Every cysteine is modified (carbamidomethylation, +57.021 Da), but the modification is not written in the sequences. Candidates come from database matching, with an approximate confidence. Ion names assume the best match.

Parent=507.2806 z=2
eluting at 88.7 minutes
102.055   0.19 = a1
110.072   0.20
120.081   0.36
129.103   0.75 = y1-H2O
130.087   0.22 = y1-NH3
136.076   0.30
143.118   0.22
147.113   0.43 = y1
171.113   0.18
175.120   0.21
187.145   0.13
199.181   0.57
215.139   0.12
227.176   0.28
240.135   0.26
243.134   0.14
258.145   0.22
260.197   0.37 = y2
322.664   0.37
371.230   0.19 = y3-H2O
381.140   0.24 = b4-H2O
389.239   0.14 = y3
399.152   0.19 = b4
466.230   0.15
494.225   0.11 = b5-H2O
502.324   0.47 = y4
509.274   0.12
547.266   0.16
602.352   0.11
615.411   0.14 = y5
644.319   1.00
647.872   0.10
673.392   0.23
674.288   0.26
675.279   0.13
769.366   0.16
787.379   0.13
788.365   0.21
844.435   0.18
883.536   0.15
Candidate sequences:
  EGET[Dehydrated]IIELK	tentative, 40%
  EGE[Dehydrated]TIIELK	speculative, 25%
  E[Dehydrated]GETIIELK	speculative, 25%
The doubt is over which residue is modified.
Species: Homo sapiens; Measured neutral mass: 1012.547 Da

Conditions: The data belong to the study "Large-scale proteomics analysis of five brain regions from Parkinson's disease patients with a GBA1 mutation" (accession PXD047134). Origin (species): Homo sapiens. Recorded for this sample: material: brain tissue; clinical group: idiopathic Parkinson's disease. The digesting enzyme was trypsin. The measurements used Q Exactive HF as the mass spectrometer and HCD for fragmentation.